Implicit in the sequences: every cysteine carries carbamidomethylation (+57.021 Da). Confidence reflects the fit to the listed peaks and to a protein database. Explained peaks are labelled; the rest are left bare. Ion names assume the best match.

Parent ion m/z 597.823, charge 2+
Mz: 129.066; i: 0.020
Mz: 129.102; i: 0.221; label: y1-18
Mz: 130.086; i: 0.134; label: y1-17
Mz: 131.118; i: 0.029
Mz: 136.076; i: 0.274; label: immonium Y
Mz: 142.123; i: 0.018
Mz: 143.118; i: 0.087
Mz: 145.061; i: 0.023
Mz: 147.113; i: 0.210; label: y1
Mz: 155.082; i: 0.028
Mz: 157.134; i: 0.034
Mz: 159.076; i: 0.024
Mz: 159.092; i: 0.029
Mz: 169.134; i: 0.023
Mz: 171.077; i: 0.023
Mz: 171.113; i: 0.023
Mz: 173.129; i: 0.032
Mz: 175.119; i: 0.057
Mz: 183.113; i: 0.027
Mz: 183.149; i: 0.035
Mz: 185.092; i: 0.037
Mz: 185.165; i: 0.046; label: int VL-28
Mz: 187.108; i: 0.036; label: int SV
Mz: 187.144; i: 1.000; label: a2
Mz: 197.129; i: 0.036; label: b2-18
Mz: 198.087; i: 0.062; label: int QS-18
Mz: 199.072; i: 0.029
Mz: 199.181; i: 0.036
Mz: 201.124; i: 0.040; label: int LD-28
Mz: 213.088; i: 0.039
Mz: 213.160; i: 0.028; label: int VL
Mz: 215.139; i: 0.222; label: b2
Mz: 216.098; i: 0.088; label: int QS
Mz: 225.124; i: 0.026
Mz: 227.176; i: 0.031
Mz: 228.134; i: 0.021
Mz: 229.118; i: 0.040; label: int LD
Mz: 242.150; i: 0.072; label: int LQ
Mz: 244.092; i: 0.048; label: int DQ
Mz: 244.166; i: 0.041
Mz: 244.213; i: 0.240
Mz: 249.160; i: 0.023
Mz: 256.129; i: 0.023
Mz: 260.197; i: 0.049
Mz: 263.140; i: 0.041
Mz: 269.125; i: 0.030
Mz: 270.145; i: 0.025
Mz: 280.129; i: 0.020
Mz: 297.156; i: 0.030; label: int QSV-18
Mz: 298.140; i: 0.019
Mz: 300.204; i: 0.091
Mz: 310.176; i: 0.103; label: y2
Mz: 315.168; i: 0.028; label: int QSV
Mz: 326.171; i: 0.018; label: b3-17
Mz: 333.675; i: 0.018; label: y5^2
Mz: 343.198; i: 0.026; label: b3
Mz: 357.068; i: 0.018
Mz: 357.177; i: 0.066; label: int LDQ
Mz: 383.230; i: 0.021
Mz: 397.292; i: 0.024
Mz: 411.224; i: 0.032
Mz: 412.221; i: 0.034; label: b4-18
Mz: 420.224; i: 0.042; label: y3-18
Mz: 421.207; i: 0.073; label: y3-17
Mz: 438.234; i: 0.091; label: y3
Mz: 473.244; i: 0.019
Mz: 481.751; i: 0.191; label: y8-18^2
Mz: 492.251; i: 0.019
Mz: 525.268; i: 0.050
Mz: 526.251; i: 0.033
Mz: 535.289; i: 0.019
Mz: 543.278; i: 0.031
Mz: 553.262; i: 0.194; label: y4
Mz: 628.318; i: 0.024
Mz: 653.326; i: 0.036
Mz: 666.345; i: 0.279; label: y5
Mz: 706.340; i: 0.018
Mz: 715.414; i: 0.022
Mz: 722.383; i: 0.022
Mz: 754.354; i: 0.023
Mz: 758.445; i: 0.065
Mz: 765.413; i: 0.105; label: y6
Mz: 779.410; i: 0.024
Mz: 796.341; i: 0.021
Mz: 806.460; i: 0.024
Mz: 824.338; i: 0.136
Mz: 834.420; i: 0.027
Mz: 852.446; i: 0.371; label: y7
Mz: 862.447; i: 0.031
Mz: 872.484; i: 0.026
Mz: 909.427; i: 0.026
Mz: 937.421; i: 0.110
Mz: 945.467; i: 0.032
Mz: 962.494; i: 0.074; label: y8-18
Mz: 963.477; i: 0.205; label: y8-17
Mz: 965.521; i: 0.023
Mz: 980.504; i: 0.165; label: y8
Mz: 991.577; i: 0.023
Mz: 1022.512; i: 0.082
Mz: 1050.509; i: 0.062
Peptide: TLQSVLDQYK
Probability correct: 0.99
Mods: none | Bond coverage: 8 of 9 | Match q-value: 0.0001 | Source protein: uridine/cytidine kinase (EHI_196580, C4MAI6) | Taxon: Entamoeba histolytica | Neutral mass: 1193.631 Da

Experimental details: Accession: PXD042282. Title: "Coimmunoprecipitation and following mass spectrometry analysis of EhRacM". The sample was taken from Entamoeba histolytica HM-1:IMSS. The sample: strain: HM-1:IMSS; material: trophozoites; genotype: HA-EhRacM overexpression; treatment: DSP crosslinking; medium: BIS medium; extract: anti-HA co-immunoprecipitation eluate. For digestion, trypsin was used. Source instrument: Orbitrap Fusion Lumos.